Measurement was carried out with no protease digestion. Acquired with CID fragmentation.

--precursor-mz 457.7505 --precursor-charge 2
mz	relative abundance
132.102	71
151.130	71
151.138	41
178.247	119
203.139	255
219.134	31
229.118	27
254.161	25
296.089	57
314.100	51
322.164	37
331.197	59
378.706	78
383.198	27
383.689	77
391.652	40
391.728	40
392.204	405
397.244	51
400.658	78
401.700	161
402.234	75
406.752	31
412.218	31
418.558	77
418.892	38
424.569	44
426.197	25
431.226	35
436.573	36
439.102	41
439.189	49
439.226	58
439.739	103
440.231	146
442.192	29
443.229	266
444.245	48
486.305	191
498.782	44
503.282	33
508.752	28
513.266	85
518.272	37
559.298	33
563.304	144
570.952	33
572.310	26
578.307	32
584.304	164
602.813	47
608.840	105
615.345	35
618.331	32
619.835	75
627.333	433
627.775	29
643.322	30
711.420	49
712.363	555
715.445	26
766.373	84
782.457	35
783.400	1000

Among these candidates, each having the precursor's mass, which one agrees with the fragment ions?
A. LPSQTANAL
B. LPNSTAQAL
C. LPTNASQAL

Option B: LPNSTAQAL.

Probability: 0.99
Labelled peaks: 132.102: y1, 203.139: y2, 331.197: y3, 402.234: y4, 412.218: b4, 503.282: y5, 513.266: b5, 584.304: b6, 712.363: b7, 766.373: b8-NH3, 783.400: b8